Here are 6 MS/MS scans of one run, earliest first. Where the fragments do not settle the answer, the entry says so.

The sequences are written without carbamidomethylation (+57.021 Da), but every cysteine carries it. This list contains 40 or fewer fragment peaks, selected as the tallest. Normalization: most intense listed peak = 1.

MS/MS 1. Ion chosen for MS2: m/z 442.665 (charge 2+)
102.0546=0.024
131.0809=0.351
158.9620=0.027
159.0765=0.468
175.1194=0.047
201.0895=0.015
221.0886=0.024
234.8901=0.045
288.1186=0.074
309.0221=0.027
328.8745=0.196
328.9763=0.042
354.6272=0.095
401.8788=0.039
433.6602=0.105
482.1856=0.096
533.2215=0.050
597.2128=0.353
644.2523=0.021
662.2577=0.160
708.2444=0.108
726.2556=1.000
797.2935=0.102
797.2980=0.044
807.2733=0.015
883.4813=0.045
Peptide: no peptide assigned

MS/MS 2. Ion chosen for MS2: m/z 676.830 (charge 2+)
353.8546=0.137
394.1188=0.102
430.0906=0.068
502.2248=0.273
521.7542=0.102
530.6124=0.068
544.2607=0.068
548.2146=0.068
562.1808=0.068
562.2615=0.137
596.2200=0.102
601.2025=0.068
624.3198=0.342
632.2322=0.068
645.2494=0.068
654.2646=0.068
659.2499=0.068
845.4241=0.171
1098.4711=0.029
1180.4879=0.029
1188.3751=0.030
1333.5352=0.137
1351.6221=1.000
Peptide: unknown

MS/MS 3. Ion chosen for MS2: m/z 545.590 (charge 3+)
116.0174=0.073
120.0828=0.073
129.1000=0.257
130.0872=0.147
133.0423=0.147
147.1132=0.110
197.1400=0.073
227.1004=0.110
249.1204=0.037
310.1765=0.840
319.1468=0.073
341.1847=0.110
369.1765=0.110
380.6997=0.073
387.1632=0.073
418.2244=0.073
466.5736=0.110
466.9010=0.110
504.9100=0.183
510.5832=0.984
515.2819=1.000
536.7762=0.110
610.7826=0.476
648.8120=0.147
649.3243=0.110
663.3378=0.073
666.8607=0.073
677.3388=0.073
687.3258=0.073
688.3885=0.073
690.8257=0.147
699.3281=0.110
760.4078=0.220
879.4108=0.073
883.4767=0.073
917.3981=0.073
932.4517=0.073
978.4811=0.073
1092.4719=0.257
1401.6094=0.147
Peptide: not identified

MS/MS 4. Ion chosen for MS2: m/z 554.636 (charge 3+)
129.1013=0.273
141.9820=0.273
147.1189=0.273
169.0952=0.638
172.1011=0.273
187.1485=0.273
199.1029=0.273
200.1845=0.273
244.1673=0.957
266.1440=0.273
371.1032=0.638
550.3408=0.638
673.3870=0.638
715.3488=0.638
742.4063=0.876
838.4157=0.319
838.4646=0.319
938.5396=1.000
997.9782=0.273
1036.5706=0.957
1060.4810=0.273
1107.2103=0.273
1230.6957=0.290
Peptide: none found

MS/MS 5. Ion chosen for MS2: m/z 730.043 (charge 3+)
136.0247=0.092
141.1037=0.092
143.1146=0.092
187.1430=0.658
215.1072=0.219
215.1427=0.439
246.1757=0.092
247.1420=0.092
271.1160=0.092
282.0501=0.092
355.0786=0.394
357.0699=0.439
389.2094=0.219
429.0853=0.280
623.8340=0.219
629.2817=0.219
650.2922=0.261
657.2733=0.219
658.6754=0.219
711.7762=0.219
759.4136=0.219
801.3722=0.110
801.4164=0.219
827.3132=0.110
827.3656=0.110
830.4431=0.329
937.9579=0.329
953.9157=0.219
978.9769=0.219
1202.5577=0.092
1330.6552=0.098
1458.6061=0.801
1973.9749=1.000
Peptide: TLVDTSQLKQPDKTDENQK
Confidence: more likely than not, 80%
Could also be: n/a
Peaks accounted for: a2 (187.1430), b2 (215.1427), y3 (389.2094), y16^2 (937.9579), y17-17^2 (978.9769), y10 (1202.5577), y11 (1330.6552), y17 (1973.9749)

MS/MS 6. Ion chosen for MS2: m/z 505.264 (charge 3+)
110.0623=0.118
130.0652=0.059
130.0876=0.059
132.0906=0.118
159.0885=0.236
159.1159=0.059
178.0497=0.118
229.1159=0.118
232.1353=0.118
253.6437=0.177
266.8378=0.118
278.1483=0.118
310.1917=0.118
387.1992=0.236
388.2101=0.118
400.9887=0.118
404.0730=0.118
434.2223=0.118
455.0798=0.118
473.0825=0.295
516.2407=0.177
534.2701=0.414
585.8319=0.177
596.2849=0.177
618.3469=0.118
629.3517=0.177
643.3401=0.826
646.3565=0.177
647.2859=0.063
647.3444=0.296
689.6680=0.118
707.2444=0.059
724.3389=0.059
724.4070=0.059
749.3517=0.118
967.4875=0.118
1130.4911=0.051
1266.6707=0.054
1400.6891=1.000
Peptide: IDDVRPGDVLCVR
Confidence: more likely than not, 80%
Could also be: n/a
Peaks accounted for: b2 (229.1159), y3 (434.2223), y10^2 (585.8319), y5-17 (629.3517), y11^2 (643.3401), b9 (967.4875), y12 (1400.6891)

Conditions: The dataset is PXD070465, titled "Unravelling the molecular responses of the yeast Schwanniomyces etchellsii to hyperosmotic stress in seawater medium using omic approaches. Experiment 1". The sample: organism: Schwanniomyces etchellsii; strain: CECT 11406; material: yeast cells. Protease used: trypsin. Spectra from TripleTOF 6600+.